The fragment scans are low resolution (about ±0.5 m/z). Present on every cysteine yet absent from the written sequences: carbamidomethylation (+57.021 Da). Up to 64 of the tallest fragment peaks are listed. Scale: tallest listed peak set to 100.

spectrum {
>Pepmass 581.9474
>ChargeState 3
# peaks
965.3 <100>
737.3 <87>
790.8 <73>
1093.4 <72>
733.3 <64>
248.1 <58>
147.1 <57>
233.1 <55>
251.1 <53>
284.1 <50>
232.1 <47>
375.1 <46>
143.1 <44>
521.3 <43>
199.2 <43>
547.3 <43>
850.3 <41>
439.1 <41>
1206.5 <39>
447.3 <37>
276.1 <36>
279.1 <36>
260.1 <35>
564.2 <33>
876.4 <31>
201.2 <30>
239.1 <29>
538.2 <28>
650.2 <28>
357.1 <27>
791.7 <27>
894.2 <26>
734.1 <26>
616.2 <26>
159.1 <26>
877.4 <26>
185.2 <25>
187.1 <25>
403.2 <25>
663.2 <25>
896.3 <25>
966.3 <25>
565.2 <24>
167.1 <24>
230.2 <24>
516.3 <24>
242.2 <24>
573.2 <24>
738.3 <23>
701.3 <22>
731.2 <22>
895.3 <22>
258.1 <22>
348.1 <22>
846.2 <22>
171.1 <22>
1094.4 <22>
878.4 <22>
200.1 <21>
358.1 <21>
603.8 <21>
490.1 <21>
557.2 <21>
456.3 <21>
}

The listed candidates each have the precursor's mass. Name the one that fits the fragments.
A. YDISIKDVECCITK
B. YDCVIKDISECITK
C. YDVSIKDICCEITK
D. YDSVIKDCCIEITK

B, which is YDCVIKDISECITK. Matching b and y ions: 6 for A, 18 for B, 9 for C and 7 for D.

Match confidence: 99%
Assigned peaks:
- y1, 147.1
- y2, 248.1
- y4, 521.3
- y5, 650.2
- y6, 737.3
- y7, 850.3
- y8, 965.3
- y9, 1093.4
- y9^2, 547.3
- y10, 1206.5
- y10^3, 403.2
- y12^2, 733.3
- y13^2, 790.8
- b2, 279.1
- b3, 439.1
- b4, 538.2
- b7, 894.2
- y2-H2O, 230.2
- a2, 251.1
- y6 isotope, 738.3
- y8 isotope, 966.3